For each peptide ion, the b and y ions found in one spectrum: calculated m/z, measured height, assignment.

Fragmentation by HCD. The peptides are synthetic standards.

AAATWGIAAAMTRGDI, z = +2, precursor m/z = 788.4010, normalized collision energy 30
132.102; 48 <y1+>
143.081; 105 <b2+>
214.119; 114 <b3+>
315.166; 151 <b4+>
460.251; 67 <y4+>
558.267; 86 <b6+>
561.299; 123 <y5+>
692.340; 152 <y6+>
763.377; 281 <y7+>
834.414; 435 <y8+>
905.451; 1000 <y9+>
1018.535; 215 <y10+>
1075.556; 736 <y11+>
1261.636; 259 <y12+>

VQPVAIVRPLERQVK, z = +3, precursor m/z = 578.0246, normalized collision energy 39
147.113; 310 <y1+>
228.134; 234 <b2+>
246.181; 23 <y2+>
325.187; 20 <b3+>
530.341; 42 <y4+>
562.849; 21 <y9++>
619.391; 47 <y10++>
654.909; 305 <y11++>
704.443; 177 <y12++>
752.970; 1000 <y13++>
869.520; 116 <y7+>

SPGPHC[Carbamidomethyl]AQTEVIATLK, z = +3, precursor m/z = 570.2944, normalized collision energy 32
147.113; 807 <y1+>
185.092; 632 <b2+>
242.114; 147 <b3+>
260.197; 219 <y2+>
354.150; 198 <b7++>
361.245; 281 <y3+>
418.179; 284 <b8++>
432.282; 584 <y4+>
476.225; 172 <b5+>
545.366; 789 <y5+>
617.329; 124 <y11++>
644.434; 1000 <y6+>
685.858; 110 <y12++>
707.293; 390 <b7+>
773.477; 564 <y7+>
811.422; 127 <y15++>
835.352; 361 <b8+>
874.524; 625 <y8+>
1065.442; 219 <b10+>

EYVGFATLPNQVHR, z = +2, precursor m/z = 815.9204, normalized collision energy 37
175.119; 603 <y1+>
293.113; 486 <b2+>
312.178; 180 <y2+>
392.182; 95 <b3+>
411.246; 91 <y3+>
449.203; 88 <b4+>
539.305; 56 <y4+>
596.271; 16 <b5+>
653.348; 61 <y5+>
750.401; 1000 <y6+>
751.399; 930 <y13++>
863.485; 197 <y7+>
964.532; 263 <y8+>
1035.569; 268 <y9+>
1182.638; 59 <y10+>
1239.659; 147 <y11+>
1338.728; 30 <y12+>

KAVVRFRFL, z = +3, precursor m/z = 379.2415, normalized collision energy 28
132.102; 6 <y1+>
200.139; 2 <b2+>
279.170; 5 <y2+>
291.674; 1 <y4++>
369.724; 3 <y5++>
419.258; 17 <y6++>
429.277; 2 <b7++>
435.271; 3 <y3+>
468.793; 159 <y7++>
504.311; 1000 <y8++>
582.340; 15 <y4+>

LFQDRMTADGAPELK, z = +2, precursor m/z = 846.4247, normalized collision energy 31
147.113; 224 <y1+>
260.197; 393 <y2+>
486.292; 681 <y4+>
504.245; 15 <b4+>
557.329; 21 <y5+>
568.264; 79 <b10++>
594.806; 146 <y11++>
603.782; 61 <b11++>
614.351; 364 <y6+>
652.309; 49 <b12++>
652.319; 49 <y12++>
660.346; 53 <b5+>
716.348; 55 <y13++>
716.830; 77 <b13++>
729.378; 63 <y7+>
773.372; 16 <b14++>
789.883; 83 <y14++>
791.387; 47 <b6+>
800.415; 52 <y8+>
892.435; 43 <b7+>
901.463; 18 <y9+>
963.472; 66 <b8+>
1032.503; 25 <y10+>
1078.499; 600 <b9+>
1135.520; 139 <b10+>
1206.557; 1000 <b11+>
1431.690; 19 <y13+>
1432.653; 374 <b13+>
1545.737; 114 <b14+>

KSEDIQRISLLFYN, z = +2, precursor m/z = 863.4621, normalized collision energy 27
133.061; 71 <y1+>
216.134; 27 <b2+>
296.124; 346 <y2+>
345.177; 32 <b3+>
443.193; 172 <y3+>
460.204; 102 <b4+>
529.285; 56 <b9++>
556.277; 64 <y4+>
573.288; 38 <b5+>
577.322; 22 <y9++>
585.828; 182 <b10++>
633.864; 50 <y10++>
642.370; 631 <b11++>
669.361; 28 <y5+>
701.346; 37 <b6+>
715.904; 1000 <b12++>
797.435; 810 <b13++>
857.448; 53 <b7+>
970.532; 117 <b8+>
1025.578; 43 <y8+>
1057.564; 45 <b9+>
1153.636; 61 <y9+>
1170.648; 128 <b10+>
1266.720; 49 <y10+>
1283.732; 222 <b11+>
1430.800; 73 <b12+>

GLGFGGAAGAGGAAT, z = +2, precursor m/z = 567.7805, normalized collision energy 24
120.066; 1000 <y1+>
171.113; 166 <b2+>
191.103; 513 <y2+>
228.134; 215 <b3+>
375.203; 148 <b4+>
376.183; 78 <y5+>
432.224; 107 <b5+>
447.220; 42 <y6+>
489.246; 60 <b6+>
504.241; 182 <y7+>
560.283; 109 <b7+>
575.278; 138 <y8+>
631.320; 169 <b8+>
688.341; 31 <b9+>
703.337; 53 <y10+>
759.378; 125 <b10+>
760.358; 128 <y11+>
816.400; 67 <b11+>
873.421; 374 <b12+>
944.458; 725 <b13+>
964.448; 26 <y13+>
1015.496; 452 <b14+>